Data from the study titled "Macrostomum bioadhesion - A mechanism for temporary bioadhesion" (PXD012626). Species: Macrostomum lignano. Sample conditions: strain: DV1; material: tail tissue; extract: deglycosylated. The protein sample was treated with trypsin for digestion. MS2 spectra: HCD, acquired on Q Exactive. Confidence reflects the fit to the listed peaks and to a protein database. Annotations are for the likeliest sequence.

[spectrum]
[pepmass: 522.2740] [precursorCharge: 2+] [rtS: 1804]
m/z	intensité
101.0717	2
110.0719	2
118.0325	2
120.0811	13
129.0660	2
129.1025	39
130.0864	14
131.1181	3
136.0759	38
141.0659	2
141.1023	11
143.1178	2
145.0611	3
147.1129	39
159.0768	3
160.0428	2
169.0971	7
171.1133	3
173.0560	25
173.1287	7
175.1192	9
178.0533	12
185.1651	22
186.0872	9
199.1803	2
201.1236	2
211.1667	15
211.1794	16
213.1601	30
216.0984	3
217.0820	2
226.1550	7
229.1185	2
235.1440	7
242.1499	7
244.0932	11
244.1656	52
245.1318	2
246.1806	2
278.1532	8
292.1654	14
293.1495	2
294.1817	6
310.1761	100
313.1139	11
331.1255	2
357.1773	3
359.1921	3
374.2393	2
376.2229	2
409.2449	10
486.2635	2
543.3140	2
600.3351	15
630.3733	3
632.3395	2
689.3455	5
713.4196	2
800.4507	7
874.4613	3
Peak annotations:
147.1129	y1
244.1656	y2
359.1921	y3
543.3140	y5
600.3351	y6
713.4196	y7
800.4507	y8
173.0560	b2
244.0932	b3
331.1255	b4
129.1025	y1-H2O
130.0864	y1-NH3
226.1550	y2-H2O
313.1139	b4-H2O
145.0611	a2
216.0984	a3
242.1499	internal IGA
357.1773	internal GAID
Leading candidate: DGASIGAIDPK, 99%
Molecular formula: C44H74N12O17
Calculated mass: 1042.5295 Da
Precursor mass error: +3.8 ppm
Share of listed intensity explained: 39%
Cleavages seen: 8 of 10
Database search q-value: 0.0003
Observed mass: 1042.533 Da